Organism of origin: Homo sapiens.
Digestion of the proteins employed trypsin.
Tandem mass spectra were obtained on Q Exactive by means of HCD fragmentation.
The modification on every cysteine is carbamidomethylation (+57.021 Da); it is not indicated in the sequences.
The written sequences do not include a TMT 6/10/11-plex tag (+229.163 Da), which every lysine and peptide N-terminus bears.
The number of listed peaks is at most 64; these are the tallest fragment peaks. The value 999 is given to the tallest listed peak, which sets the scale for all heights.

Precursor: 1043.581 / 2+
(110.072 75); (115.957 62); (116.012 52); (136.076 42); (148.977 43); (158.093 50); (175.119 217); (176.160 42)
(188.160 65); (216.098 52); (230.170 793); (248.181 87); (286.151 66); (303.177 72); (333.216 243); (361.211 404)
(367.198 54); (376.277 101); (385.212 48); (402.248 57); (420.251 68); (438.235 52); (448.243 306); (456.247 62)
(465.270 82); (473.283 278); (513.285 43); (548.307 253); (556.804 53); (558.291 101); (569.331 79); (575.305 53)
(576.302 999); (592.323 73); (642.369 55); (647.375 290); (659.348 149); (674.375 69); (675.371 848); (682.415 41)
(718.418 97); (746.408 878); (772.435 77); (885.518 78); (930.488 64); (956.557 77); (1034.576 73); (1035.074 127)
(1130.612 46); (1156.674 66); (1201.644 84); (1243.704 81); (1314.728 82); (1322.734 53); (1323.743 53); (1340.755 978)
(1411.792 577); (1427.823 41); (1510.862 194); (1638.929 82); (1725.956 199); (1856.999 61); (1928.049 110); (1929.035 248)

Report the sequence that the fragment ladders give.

The precursor sits at m/z 1043.581 with charge 2+, so the neutral mass is 2085.147 Da.

We read the y series from the C-terminus, starting from water plus a proton (19.018):
y1 175.119: +156.101 = R
y 303.177: +128.058 = a gap that fits Q, or A + G (order open)
y 402.248: +99.071 = V
y 473.283: +71.035 = A
y 659.348: +186.065 = a gap that fits W, or A + D, or E + G (order open)
y 772.435: +113.087 = L/I
y 885.518: +113.083 = L/I
y 956.557: +71.039 = A
y 1156.674: +200.117 = a gap that fits L/I + S, or T + V (order open)
y 1243.704: +87.030 = S
y 1340.755: +97.051 = P
y 1411.792: +71.037 = A
y 1510.862: +99.070 = V
y 1638.929: +128.067 = Q
y 1725.956: +87.027 = S
Subtracting the last y ion from MH+: 360.20 = M with the terminal +229.16

b ions read from the N-terminal end; the starting point is a proton (1.007):
b1 361.211: +360.204 = M with the terminal +229.16
b2 448.243: +87.032 = S
b3 576.302: +128.059 = Q
b4 675.371: +99.069 = V
b5 746.408: +71.037 = A
b7 930.488: +184.080 = a gap that fits P + S (order open)
b9 1130.612: +200.124 = a gap that fits L/I + S, or T + V (order open)
b10 1201.644: +71.032 = A
b11 1314.728: +113.084 = L/I
b12 1427.823: +113.095 = L/I

Reading, N- to C-terminus: MSQVAPS(200.124 Da)ALL(186.065 Da)AV(128.058 Da)R (unresolved stretches are given as masses). Each L may be isoleucine.

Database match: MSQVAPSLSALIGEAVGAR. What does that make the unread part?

- LS: calculated 200.116, observed 200.124
- GE: calculated 186.064, observed 186.065
- GA: calculated 128.059, observed 128.058
Peptide mass: 2085.146 Da (calculated).

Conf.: very high
Interpreted peaks:
mz,ion
175.12,y1
303.18,y3
402.25,y4
473.28,y5
659.35,y7
772.44,y8
885.52,y9
956.56,y10
1156.67,y12
1243.70,y13
1340.76,y14
1411.79,y15
1510.86,y16
1638.93,y17
1725.96,y18
361.21,b1
448.24,b2
576.30,b3
675.37,b4
746.41,b5
930.49,b7
1130.61,b9
1201.64,b10
1314.73,b11
1427.82,b12
158.09,y1-NH3
286.15,y3-NH3
513.29,y11-H2O++
1322.73,y14-H2O
1323.74,y14-NH3
558.29,b3-H2O
333.22,a1
420.25,a2
548.31,a3
647.38,a4
718.42,a5
1034.58,precursor-H2O++
1035.07,precursor-NH3++
216.10,internal SQ
385.21,internal PSLS
456.25,internal PSLSA
569.33,internal PSLSAL
230.17,tag ion